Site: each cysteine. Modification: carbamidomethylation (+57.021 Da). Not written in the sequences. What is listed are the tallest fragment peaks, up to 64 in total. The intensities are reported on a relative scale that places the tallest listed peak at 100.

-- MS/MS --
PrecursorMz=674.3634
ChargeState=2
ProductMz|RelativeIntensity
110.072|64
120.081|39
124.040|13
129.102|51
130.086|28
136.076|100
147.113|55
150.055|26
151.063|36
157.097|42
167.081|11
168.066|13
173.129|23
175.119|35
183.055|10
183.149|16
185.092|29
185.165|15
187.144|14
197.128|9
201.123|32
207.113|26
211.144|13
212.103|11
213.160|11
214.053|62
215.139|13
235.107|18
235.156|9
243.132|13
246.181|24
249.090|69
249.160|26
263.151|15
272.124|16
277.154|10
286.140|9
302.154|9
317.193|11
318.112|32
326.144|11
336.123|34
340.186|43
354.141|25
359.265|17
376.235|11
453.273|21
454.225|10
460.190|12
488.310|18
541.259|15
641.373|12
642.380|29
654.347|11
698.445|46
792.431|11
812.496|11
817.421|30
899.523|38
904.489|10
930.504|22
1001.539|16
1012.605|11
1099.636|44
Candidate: TM[Oxidation]SLSNPLEIVK [99%]
PTMs: oxidation on M2 | Molecular formula: C58H102N14O20S | Error: +0.5 ppm | Intensity explained: 37% | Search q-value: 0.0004 | Source protein: SFRICE_029937 (SFRICE_029937, A0A2H1WKZ3) | Residues whose order the peaks leave open: T1-M2, P7-L8
Explained peaks: 129.102 is y1-H2O, 130.086 is y1-NH3, 147.113 is y1, 185.092 is b2-CH4SO, 246.181 is y2, 249.090 is b2, 272.124 is b3-CH4SO, 318.112 is b3-H2O, 336.123 is b3, 340.186 is PLE internal, 359.265 is y3, 453.273 is PLEI internal, 488.310 is y4, 698.445 is y6, 812.496 is y7, 899.523 is y8, 1012.605 is y9, 1099.636 is y10

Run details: The study covers Spodoptera frugiperda and Trichoplusia ni. Sample conditions: strain: Sf21; material: cells; extract: tryptic peptides, high pH reversed-phase prefractionated; method: MaxQuant Andromeda peak list, HCD FTMS. The peptides result from digestion with trypsin. Fragment m/z values are singly charged equivalents where a charge could be assigned, and as recorded otherwise.